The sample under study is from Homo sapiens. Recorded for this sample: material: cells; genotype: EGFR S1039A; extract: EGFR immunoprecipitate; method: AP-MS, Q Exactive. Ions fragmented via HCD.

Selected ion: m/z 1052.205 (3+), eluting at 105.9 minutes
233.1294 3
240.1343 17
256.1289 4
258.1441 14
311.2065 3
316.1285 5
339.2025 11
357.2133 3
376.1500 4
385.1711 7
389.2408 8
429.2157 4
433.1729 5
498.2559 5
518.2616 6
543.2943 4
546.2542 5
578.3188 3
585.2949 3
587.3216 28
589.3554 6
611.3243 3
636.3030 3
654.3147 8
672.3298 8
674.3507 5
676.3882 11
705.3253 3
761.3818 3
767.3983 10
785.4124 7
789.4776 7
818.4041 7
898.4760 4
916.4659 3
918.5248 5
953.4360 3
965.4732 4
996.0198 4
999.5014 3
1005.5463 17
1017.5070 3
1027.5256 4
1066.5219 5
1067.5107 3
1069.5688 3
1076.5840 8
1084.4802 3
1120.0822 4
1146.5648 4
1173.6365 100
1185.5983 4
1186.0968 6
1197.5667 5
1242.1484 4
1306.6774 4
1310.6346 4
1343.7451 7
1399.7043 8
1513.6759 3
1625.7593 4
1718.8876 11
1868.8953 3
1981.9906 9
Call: GVTVWELMTFGSKPYDGIPASEISSILEK
Reliability: confident, 99%
Mods: none
Matched intensity: 82%
Protein: Epidermal growth factor receptor (EGFR, P00533)
Protein positions: 901-929
Observed mass: 3153.593 Da
Matched peaks: y3 (389.2408), y5 (589.3554), y6 (676.3882), y7 (789.4776), y8 (918.5248), y9 (1005.5463), y10 (1076.5840), y11 (1173.6365), y11^2 (587.3216), y13 (1343.7451), y16 (1718.8876), y19^2 (996.0198), y20^2 (1069.5688), y21^2 (1120.0822), y22^2 (1185.5983), y23^2 (1242.1484), y24^2 (1306.6774), y25^2 (1399.7043), b3 (258.1441), b4 (357.2133), b5 (543.2943), b6 (672.3298), b7 (785.4124), b8 (916.4659), b9 (1017.5070), b14^2 (767.3983), b17 (1868.8953), b18 (1981.9906), y11-H2O^2 (578.3188), b3-H2O (240.1343), b4-H2O (339.2025), b9-H2O (999.5014), b10-H2O (1146.5648), b20-H2O^2 (1066.5219), int. PAS (256.1289), int. WE (316.1285), int. PYD (376.1500), int. PASE (385.1711), int. WEL (429.2157), int. PYDG (433.1729), int. PASEI (498.2559), int. PYDGI (546.2542), y22^2+i (1186.0968)